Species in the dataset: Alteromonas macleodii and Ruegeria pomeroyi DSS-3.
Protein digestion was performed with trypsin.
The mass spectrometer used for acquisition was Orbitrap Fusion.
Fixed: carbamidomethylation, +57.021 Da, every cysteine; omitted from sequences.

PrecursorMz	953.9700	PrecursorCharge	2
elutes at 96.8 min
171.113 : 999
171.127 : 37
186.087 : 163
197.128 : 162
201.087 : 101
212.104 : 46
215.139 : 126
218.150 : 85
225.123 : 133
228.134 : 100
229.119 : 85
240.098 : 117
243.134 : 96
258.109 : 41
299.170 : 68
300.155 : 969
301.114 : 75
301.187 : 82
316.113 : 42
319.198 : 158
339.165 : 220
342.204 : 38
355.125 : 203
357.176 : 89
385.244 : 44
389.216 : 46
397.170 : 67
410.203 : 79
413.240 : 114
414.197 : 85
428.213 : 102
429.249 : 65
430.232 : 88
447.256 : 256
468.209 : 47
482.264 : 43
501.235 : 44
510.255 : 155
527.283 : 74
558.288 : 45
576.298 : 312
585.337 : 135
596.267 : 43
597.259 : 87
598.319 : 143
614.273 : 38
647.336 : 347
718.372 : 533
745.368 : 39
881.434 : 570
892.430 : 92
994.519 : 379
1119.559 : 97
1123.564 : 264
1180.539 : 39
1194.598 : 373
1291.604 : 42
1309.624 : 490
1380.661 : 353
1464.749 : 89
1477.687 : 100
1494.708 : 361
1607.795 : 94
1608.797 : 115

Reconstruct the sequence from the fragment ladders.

The neutral mass of the precursor (m/z 953.9700, 2+) is 1905.925 Da.

y ladder (C-terminus first), start = water + proton (19.018):
y2 218.150: +199.132 = tentatively A + K, order unknown
y3 319.198: +101.048 = T
y4 447.256: +128.058 = Q
y5 576.298: +129.042 = E
y6 647.336: +71.038 = A
y7 718.372: +71.036 = A
y8 881.434: +163.062 = Y
y9 994.519: +113.085 = L/I
y10 1123.564: +129.045 = E
y11 1194.598: +71.034 = A
y12 1309.624: +115.026 = D
y13 1380.661: +71.037 = A
y14 1494.708: +114.047 = N
y15 1607.795: +113.087 = L/I
Step from the last y ion to MH+: 299.14 = a stretch of undetermined residues

b ladder, starting at 1.007 for a proton, read from the N-terminus:
b2 171.113: +170.106 = tentatively A + V, or G + L/I, order unknown
b3 300.155: +129.042 = E
b4 413.240: +113.085 = L/I
b5 527.283: +114.043 = N
b6 598.319: +71.036 = A

These singly charged ions give only part of the sequence: {170.106}ELNADAELYAAEQT{199.132}. Each L may be isoleucine.

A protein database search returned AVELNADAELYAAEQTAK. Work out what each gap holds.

Gap 170.106 -> AV (170.106)
Gap 199.132 -> AK (199.132)
The whole peptide comes to 1905.932 Da, against 1905.925 measured.

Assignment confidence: high
Fragment matches:
  171.113 b(2)
  186.087 internal NA
  201.087 internal AE
  215.139 internal EL-CO
  218.150 y(2)
  225.123 internal EL-H2O
  228.134 internal LN
  229.119 internal VE
  243.134 internal EL
  299.170 internal LNA
  300.155 b(3)
  301.114 internal NAD
  301.187 y(3)-H2O
  316.113 internal DAE
  319.198 y(3)
  339.165 internal ELN-H2O
  342.204 internal VEL
  357.176 internal ELN
  385.244 a(4)
  413.240 b(4)
  414.197 internal LNAD
  428.213 internal ELNA
  429.249 y(4)-H2O
  430.232 y(4)-NH3
  447.256 y(4)
  510.255 b(5)-NH3
  527.283 b(5)
  558.288 y(5)-H2O
  576.298 y(5)
  598.319 b(6)
  647.336 y(6)
  718.372 y(7)
  881.434 y(8)
  994.519 y(9)
  1123.564 y(10)
  1194.598 y(11)
  1291.604 y(12)-H2O
  1309.624 y(12)
  1380.661 y(13)
  1477.687 y(14)-NH3
  1494.708 y(14)
  1607.795 y(15)
  1608.797 y(15) isotope
Likely interfering peptide: EQDAPFTGAVFCPVANGK (2+, m/z 954.45): b(2) 258.109, y(4) 389.216, y(6) 585.337, y(7) 745.368, y(8) 892.430, y(11) 1119.559